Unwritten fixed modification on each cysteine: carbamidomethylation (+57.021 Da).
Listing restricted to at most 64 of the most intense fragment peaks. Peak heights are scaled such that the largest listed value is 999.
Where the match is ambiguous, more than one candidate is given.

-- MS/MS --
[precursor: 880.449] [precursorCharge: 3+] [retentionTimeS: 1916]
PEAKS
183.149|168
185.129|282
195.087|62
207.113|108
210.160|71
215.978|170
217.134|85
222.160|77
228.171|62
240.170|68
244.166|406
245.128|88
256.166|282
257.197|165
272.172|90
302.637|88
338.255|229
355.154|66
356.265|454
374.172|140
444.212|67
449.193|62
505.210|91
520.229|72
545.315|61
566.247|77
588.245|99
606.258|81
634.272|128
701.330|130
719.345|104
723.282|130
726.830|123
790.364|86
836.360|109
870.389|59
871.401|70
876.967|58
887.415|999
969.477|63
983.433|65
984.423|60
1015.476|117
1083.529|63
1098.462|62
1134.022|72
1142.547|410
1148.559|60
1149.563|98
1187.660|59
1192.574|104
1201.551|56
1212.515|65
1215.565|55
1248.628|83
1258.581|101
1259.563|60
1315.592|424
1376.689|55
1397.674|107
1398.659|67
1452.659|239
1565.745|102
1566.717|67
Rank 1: KKVPFEMTIIHGGWQPGVNAGGCR, probability 99%
Modifications: only the fixed ones
Elemental formula: C117H183N35O31S2
Monoisotopic mass: 2638.3261 Da
Matched intensity: 57%
Bond coverage: 13 of 23
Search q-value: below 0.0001
Taxon: Echinococcus multilocularis
Neutral mass: 2638.325 Da
Order not fixed by the main ion series: P4-I9, G17-V18, G21-R24
Peak identities:
internal HG 195.087
internal PF-CO 217.134
internal KV 228.171
b2-NH3 240.170
internal PF 245.128
b2 257.197
b3-H2O 338.255
b3 356.265
internal PFE 374.172
y9²⁺ 444.212
y4 449.193
internal PFEM 505.210
y5 520.229
internal PFEMT 606.258
y6 634.272
internal PFEMTI 719.345
y14²⁺ 726.830
y8 790.364
y9-NH3 870.389
b15²⁺ 876.967
y9 887.415
y10 1015.476
y21-NH3²⁺ 1134.022
y21²⁺ 1142.547
y11 1201.551
y12 1258.581
y13 1315.592
y14 1452.659
y15 1565.745

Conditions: Biological source: Echinococcus multilocularis. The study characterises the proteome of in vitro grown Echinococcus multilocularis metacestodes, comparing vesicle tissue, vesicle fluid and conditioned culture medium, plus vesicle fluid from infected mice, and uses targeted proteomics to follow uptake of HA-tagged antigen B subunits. Conditions of this sample: material: metacestode vesicle tissue; method: nanoLC C18, Q Exactive, data-dependent label-free. Proteolysis: trypsin. The fragments were produced by HCD.